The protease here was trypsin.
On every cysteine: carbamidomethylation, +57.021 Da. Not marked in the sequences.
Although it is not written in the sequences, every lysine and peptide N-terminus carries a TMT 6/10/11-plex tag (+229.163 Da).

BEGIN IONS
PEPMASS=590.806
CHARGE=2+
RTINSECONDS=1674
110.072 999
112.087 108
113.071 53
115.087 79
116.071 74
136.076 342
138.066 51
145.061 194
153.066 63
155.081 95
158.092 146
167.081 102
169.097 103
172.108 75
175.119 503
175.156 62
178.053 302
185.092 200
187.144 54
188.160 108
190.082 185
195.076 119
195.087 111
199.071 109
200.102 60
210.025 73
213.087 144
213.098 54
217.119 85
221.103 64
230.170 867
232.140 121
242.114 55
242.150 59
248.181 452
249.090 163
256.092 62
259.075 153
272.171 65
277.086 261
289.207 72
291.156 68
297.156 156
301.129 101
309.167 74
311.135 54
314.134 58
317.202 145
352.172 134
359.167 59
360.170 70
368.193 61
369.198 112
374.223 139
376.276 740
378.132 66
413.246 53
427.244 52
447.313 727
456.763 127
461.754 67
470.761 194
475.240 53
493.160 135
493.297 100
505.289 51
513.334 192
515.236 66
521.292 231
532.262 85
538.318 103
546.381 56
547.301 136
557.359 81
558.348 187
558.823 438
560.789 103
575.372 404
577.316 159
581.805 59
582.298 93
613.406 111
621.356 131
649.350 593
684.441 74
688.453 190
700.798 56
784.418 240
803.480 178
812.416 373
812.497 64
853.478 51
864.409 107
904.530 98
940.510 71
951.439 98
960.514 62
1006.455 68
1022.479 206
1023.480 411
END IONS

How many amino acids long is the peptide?
Peptide length = 8 residues.

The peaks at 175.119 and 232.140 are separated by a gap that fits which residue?
The match is glycine (G): gap 57.021, residue mass 57.021.

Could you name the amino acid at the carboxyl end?
It is arginine (R).

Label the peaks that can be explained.
175.119 y1 +R | 232.140 y2 +G | 369.198 y3 +H | 532.262 y4 +Y | 864.409 y7 +GFQ | 317.202 b1 +S | 374.223 b2 +G | 521.292 b3 +F | 649.350 b4 +Q | 812.416 b5 +Y | 475.240 b6^2 +H | 158.092 y1-NH3 | 352.172 y3-NH3 | 515.236 y4-NH3 | 289.207 a1 | 493.297 a3 | 621.356 a4 | 784.418 a5 | 581.805 precursor-H2O^2 | 582.298 precursor-NH3^2 | 110.072 Imm-H | 112.087 Imm-R-NH3 | 136.076 Imm-Y | 230.170 tag ion

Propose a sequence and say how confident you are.
SGFQYHGR, firm, 99%

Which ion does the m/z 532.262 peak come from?
What appears at m/z 532.262 is y4, namely the last 4 residues (YHGR), charge 1+.